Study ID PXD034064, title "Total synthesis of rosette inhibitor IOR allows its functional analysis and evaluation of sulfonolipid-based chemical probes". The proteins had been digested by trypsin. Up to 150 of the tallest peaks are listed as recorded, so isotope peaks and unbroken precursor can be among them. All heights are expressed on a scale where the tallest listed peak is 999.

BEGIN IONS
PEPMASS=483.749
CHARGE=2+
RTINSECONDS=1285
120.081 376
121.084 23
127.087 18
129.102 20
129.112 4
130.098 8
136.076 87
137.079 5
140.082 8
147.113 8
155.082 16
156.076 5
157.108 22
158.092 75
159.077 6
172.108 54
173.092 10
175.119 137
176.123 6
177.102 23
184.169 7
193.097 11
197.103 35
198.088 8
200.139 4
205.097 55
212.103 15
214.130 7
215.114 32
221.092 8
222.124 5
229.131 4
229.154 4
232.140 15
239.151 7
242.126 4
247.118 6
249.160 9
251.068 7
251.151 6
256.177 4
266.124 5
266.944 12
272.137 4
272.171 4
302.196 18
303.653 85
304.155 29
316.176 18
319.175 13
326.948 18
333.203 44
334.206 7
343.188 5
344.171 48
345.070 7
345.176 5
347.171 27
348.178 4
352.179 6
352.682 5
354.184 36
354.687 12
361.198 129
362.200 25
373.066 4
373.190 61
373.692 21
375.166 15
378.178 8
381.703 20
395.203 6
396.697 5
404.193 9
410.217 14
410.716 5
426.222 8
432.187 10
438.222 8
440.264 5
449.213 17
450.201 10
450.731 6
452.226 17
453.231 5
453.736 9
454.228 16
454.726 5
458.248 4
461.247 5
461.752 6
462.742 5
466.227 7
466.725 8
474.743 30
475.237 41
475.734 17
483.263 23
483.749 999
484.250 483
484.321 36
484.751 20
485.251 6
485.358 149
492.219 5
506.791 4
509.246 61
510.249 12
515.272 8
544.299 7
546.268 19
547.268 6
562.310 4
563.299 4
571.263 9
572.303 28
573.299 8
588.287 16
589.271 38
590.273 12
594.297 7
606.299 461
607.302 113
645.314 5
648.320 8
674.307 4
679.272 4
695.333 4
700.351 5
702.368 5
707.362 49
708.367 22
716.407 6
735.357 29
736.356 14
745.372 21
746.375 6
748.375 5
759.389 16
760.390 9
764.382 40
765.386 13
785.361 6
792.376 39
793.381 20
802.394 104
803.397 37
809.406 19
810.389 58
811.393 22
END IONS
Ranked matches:
1) FGRPGGYGR [very high, 99%]
Modified residues: none
Molecular formula: C43H63N15O11
Cleavages seen: 8 of 8
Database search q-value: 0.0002
Protein: RNA helicase (PTSG_06940, F2UF88)
Residues: 149-157
Organism: Salpingoeca rosetta
Order taken from the database: none
Fragment ions: 120.08 = immonium F, 121.08 = immonium F 13C, 127.09 = PG-CO internal, 129.11 = immonium R, 136.08 = immonium Y, 137.08 = immonium Y 13C, 155.08 = PG internal, 157.11 = y1-H2O+, 158.09 = y1-NH3+, 175.12 = y1+, 176.12 = y1+ 13C, 177.10 = a2+, 193.10 = GY-CO internal, 205.10 = b2+, 212.10 = PGG internal, 214.13 = y2-H2O+, 215.11 = y2-NH3+, 221.09 = GY internal, 232.14 = y2+, 303.65 = y6++, 304.16 = y6++ 13C, 333.20 = a3+, 334.21 = a3+ 13C, 343.19 = b3-H2O+, 344.17 = b3-NH3+, 345.18 = b3-NH3+ 13C, 361.20 = b3+, 362.20 = b3+ 13C, 373.19 = y7-NH3++, 373.69 = y7-NH3++ 13C, 375.17 = PGGY internal, 378.18 = y3-NH3+, 381.70 = y7++, 395.20 = y3+, 396.70 = b8++, 410.22 = y8++, 410.72 = y8++ 13C, 432.19 = PGGYG internal, 452.23 = y4+, 453.23 = y4+ 13C, 458.25 = b4+, 474.74 = p-H2O++, 475.24 = p-NH3++, 475.73 = p-NH3++ 13C, 483.75 = p++, 484.25 = p++ 13C, 484.75 = p++ 13C2, 485.25 = p++ 13C3, 492.22 = y5-NH3+, 509.25 = y5+, 510.25 = y5+ 13C, 515.27 = b5+, 589.27 = y6-NH3+, 590.27 = y6-NH3+ 13C, 606.30 = y6+, 607.30 = y6+ 13C, 707.36 = a7+, 708.37 = a7+ 13C, 735.36 = b7+, 736.36 = b7+ 13C, 745.37 = y7-NH3+, 746.38 = y7-NH3+ 13C, 764.38 = a8+, 765.39 = a8+ 13C, 792.38 = b8+, 793.38 = b8+ 13C, 802.39 = y8-NH3+, 803.40 = y8-NH3+ 13C